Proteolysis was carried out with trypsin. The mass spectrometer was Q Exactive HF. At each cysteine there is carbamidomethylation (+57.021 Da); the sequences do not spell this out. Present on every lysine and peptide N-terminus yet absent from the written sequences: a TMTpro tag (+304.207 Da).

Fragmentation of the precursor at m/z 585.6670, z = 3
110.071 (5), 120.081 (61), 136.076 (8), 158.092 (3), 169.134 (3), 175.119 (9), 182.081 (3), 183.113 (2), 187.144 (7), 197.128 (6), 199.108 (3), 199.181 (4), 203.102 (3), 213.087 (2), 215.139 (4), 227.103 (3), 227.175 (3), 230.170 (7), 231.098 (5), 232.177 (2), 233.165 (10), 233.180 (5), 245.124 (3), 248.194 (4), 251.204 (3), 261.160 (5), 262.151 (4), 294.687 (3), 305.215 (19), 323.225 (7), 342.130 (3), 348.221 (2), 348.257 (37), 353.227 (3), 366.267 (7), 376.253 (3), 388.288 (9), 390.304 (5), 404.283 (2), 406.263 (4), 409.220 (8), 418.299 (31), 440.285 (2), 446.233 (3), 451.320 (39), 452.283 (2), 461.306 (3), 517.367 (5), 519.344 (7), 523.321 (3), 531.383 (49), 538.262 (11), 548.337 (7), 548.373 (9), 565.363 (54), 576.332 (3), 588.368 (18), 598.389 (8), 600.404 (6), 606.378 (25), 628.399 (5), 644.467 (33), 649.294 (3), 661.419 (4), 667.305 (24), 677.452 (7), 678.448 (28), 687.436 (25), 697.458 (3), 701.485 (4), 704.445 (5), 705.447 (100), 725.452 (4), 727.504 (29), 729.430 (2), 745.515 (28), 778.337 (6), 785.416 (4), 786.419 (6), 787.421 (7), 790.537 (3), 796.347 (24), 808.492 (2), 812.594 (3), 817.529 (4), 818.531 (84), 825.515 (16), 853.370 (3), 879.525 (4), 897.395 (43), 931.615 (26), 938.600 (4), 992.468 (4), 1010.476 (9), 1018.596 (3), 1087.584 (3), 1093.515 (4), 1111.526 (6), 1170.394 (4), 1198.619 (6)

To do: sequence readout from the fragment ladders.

Precursor m/z = 585.6670, charge = 3+, neutral mass = 1753.979 Da.

The y ions, taken from the C-terminus, build up from water plus a proton (19.018):
y1 175.119: +156.101 = R
y2 262.151: +87.032 = S
y3 409.220: +147.069 = F
y4 538.262: +129.042 = E
y5 667.305: +129.043 = E
y6 796.347: +129.042 = E
y7 897.395: +101.048 = T
y8 1010.476: +113.081 = L/I
y9 1111.526: +101.050 = T
The whole peptide (MH+) lies 643.46 above the last y ion, matching a gap, left open

b ions, from the N-terminus, starting at a proton (1.007):
b1 418.299: +417.292 = L/I with the terminal +304.21
b2 531.383: +113.084 = L/I
b3 644.467: +113.084 = L/I
b4 745.515: +101.048 = T

The sequence assigned to this spectrum is LLLTLTEEEFSR, and its computed mass is 1753.979 Da. The ladders do not distinguish L from I.

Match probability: 0.99
Matched peaks: 120.081 [immonium F]; 158.092 [y1-17]; 175.119 [y1]; 245.124 [y2-17]; 262.151 [y2]; 305.215 [tag ion]; 390.304 [a1]; 409.220 [y3]; 418.299 [b1]; 531.383 [b2]; 538.262 [y4]; 644.467 [b3]; 649.294 [y5-18]; 667.305 [y5]; 727.504 [b4-18]; 745.515 [b4]; 778.337 [y6-18]; 796.347 [y6]; 897.395 [y7]; 992.468 [y8-18]; 1010.476 [y8]; 1093.515 [y9-18]; 1111.526 [y9]